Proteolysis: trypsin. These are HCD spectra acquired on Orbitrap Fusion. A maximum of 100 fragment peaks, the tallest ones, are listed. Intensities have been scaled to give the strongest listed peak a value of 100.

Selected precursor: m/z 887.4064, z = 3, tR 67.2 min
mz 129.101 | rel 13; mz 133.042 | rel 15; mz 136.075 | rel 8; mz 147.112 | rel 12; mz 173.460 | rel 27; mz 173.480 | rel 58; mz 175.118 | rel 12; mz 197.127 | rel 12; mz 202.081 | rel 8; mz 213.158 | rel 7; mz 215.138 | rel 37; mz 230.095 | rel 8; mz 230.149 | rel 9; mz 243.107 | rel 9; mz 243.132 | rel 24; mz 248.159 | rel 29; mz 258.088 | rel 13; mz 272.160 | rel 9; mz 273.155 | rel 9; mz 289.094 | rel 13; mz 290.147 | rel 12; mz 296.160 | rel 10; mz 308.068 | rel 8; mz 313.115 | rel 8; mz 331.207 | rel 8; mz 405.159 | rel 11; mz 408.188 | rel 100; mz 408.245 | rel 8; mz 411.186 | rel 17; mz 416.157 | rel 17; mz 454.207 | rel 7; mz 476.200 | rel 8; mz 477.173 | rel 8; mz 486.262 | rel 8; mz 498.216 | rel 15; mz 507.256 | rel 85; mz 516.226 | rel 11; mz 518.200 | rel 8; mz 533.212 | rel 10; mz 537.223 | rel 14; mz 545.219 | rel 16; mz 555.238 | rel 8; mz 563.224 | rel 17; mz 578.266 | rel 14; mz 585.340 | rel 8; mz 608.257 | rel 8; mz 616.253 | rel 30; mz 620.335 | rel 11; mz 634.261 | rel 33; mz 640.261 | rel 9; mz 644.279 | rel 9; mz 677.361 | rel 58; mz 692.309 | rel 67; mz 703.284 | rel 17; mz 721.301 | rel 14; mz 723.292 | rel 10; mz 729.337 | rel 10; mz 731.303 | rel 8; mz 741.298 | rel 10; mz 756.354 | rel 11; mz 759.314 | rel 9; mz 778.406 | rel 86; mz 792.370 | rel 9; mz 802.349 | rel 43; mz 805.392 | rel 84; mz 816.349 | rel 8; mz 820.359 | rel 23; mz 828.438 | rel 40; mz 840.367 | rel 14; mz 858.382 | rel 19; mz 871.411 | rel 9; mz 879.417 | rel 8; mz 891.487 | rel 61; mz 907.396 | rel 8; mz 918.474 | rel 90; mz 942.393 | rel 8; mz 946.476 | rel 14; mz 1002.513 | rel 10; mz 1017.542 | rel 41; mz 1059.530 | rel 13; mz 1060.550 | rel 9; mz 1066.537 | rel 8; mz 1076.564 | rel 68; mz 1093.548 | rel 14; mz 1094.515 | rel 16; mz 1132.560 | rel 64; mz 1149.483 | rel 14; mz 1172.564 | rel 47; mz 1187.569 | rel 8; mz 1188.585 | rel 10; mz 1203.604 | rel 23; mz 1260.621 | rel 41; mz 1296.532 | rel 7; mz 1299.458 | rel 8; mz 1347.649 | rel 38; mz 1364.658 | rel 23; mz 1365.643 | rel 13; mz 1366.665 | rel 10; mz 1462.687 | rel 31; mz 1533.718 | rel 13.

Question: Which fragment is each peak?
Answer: 129.101: y1-18 | 133.042: C(cam) immonium | 147.112: y1 | 197.127: int. LT-18 | 202.081: int. SN | 213.158: int. IV | 215.138: int. LT | 230.095: int. PC[Carbamidomethyl]-28 | 230.149: y2-18 | 243.107: int. NQ | 248.159: y2 | 258.088: int. PC[Carbamidomethyl] | 272.160: int. LTG | 289.094: int. C[Carbamidomethyl]Q | 308.068: int. M[Oxidation]C[Carbamidomethyl] | 405.159: int. PC[Carbamidomethyl]F | 408.188: y3 | 416.157: b4 | 477.173: int. SNQM[Oxidation] | 507.256: y4 | 545.219: b5-18 | 563.224: b5 | 616.253: b6-18 | 620.335: y5 | 634.261: b6 | 677.361: y6 | 703.284: b7-18 | 756.354: y13^2 | 778.406: y7 | 792.370: a8 | 802.349: b8-18 | 820.359: b8 | 891.487: y8 | 907.396: b9 | 1002.513: y9-17 | 1076.564: y10 | 1149.483: b11 | 1296.532: b12 | 1364.658: y12

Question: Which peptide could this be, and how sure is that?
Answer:
1. TGPC[Carbamidomethyl]FASVSNQM[Oxidation]C[Carbamidomethyl]QGQLTGIVC[Carbamidomethyl]TK (prob. 99%)

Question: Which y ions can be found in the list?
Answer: y1, y2, y3, y4, y5, y6, y7, y8, y10, y12 and y13.

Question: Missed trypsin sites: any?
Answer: No missed sites.

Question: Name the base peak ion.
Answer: The identity of the m/z 408.188 peak is y3: the last 3 residues (CTK), charge 1+.